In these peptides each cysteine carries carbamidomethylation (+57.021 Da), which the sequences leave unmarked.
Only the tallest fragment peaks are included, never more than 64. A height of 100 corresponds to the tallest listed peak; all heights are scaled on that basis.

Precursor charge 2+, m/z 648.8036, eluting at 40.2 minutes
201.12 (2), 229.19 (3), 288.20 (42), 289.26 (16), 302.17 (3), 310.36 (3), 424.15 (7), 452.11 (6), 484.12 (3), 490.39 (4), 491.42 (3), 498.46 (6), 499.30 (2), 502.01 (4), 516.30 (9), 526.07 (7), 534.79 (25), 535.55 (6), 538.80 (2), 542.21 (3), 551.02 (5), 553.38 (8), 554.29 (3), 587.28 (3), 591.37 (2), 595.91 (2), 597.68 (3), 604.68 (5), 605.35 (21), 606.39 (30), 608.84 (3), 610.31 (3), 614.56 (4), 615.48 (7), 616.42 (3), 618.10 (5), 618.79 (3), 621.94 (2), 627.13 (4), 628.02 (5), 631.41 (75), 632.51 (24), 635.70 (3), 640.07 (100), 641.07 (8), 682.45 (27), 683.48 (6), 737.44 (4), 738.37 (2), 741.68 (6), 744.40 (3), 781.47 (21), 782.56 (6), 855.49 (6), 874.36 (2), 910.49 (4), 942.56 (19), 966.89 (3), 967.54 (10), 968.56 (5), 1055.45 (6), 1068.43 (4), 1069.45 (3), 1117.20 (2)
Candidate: DLTGEVEENER[Label:13C(6)] (prob. 0.99)
Modified residues: a heavy SILAC label on R11; Chemical formula: C45[13C]6H83N15O24; Calculated monoisotopic mass: 1295.5937 Da; Error: -0.8 ppm; Matched intensity: 41%; Bonds covered: 8 of 10; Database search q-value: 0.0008; Order not fixed by the main ion series: E8-N9, E10-R11
Identified fragments:
a_2	201.12
b_2	229.19
a_3	302.17
y_2	310.36
b_5	516.30
y_9^2	534.79
y_4	553.38
y_4+i	554.29
y_10^2	591.37
b_6	615.48
b_6+i	616.42
parent-H2O^2	640.07
y_5	682.45
y_5+i	683.48
b_7	744.40
y_6	781.47
y_6+i	782.56
b_8-H2O	855.49
y_7	910.49
y_8	967.54
y_8+i	968.56

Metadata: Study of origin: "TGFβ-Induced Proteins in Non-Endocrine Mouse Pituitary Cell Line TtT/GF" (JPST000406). Sample organism: Mus musculus. Sample conditions: strain: TtT/GF; material: cultured cells; silac mix: vehicle (light) and SB431542 TGFβ receptor I inhibitor (heavy); fraction: fraction 1. The digesting enzyme was trypsin. The data come from LTQ Orbitrap. Fragment m/z values are accurate only to about 0.5.